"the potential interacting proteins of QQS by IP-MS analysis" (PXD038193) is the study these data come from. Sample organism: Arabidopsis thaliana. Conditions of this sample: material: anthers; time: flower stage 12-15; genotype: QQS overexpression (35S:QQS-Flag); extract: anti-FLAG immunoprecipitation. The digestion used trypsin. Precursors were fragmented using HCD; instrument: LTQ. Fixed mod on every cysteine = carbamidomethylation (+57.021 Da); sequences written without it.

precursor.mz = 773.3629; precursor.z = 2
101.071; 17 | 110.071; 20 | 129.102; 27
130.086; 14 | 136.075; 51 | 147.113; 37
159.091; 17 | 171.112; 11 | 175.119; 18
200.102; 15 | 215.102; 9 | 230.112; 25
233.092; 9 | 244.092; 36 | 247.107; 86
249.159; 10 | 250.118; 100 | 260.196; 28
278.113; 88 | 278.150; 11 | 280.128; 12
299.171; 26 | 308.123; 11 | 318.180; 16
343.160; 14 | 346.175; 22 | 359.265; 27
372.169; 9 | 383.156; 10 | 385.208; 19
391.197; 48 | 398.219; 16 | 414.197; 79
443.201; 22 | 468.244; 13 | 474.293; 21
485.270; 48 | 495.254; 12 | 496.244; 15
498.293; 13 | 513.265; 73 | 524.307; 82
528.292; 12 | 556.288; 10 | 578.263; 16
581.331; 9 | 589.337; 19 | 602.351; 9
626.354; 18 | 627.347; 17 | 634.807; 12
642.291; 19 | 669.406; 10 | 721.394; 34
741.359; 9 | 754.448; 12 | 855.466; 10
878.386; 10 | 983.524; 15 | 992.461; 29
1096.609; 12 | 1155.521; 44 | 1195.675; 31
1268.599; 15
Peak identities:
ion	m/z
imm(H)	110.071
y1-H2O	129.102
y1-NH3	130.086
imm(Y)	136.075
y1	147.113
a2	250.118
b2	278.113
y2	278.150
b3	391.197
y10++	578.263
y11++	634.807
y5	642.291
y6	741.359
y9	992.461
y10	1155.521
y11	1268.599
Best candidate: NYIYGGHVSNYMK, 99%
Modified residues: none
Elemental formula: C70H100N18O20S
Monoisotopic mass: 1544.7082 Da
Mass error: +2.0 ppm
Intensity explained: 34%
Bonds covered: 7 of 12
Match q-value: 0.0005
Precursor neutral mass: 1544.711 Da
Residues the ladder does not order: N1-Y2, G5-H7, S9-Y11